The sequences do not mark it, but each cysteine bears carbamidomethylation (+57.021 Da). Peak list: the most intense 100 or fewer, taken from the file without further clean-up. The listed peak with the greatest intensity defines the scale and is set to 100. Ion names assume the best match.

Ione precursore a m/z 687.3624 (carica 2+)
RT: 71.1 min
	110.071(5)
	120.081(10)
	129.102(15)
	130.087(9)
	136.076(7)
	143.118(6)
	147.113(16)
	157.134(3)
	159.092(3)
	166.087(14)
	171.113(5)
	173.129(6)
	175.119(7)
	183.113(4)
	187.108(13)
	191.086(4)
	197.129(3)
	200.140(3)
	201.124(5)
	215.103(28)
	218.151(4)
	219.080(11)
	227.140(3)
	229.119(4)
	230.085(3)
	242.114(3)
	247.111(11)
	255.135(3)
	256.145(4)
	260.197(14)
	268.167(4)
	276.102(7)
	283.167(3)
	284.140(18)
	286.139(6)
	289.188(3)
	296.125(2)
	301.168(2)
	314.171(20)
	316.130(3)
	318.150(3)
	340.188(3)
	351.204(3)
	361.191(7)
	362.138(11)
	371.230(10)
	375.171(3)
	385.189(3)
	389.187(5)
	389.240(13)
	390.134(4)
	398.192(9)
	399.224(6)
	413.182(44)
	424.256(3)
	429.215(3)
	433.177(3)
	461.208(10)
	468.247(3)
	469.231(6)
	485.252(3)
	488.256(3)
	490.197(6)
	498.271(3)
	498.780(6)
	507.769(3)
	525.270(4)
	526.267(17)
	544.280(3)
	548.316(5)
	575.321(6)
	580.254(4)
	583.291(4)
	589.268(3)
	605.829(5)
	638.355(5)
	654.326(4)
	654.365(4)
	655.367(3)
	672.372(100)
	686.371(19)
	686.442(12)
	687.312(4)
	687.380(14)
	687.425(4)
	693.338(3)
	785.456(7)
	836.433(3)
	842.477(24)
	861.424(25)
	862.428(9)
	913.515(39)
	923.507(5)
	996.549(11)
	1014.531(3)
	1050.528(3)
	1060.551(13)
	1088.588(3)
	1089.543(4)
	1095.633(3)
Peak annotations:
mz,ion
147.113,y1 +K
260.197,y2 +L
389.240,y3 +E
575.321,y4 +W
672.372,y5 +P
785.456,y6 +I
842.477,y7 +G
913.515,y8 +A
1060.551,y9 +M(ox)
215.103,b2 +VD
314.171,b3 +V
461.208,b4 +M(ox)
589.268,b6 +AG
129.102,y1-H2O
130.087,y1-NH3
371.230,y3-H2O
654.365,y5-H2O
996.549,y9-CH4SO
468.247,b5-CH4SO
525.270,b6-CH4SO
638.355,b7-CH4SO
1050.528,b10-CH4SO
187.108,a2
143.118,internal-GI-CO
171.113,internal-GI
191.086,internal-M(ox)A-CO
219.080,internal-M(ox)A
247.111,internal-VM(ox)
256.145,internal-PW-CO
268.167,internal-GIP
276.102,internal-M(ox)AG
284.140,internal-PW
316.130,internal-WE
318.150,internal-VM(ox)A
362.138,internal-DVM(ox)
375.171,internal-VM(ox)AG
389.187,internal-M(ox)AGI
413.182,internal-PWE
429.215,internal-WEL
433.177,internal-DVM(ox)A
526.267,internal-IPWE
159.092,immonium W
655.367,y5-H2O isotope
Candidate sequences:
1. VDVM(ox)AGIPWELK, confident
Mods: oxidation on M4; Chemical formula: C63H100N14O18S; Share of listed intensity explained: 64%; Cleavages seen: 10 of 11; Species: Homo sapiens; Stretches of unproven order: V1-D2

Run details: Sample source (organism): Homo sapiens. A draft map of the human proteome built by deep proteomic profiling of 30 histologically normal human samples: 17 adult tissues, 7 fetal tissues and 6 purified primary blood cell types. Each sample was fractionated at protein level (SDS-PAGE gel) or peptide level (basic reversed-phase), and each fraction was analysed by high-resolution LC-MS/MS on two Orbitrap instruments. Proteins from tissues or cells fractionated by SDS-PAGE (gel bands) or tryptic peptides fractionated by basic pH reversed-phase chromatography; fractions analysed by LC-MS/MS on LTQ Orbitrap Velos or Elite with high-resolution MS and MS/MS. Recorded for this sample: clinical group: histologically normal; time: adult; material: natural killer cells; extract: SDS-PAGE gel protein fractionation; method: gel fractionation, LTQ Orbitrap Elite; fraction: 12. The peptide ions were fragmented by HCD.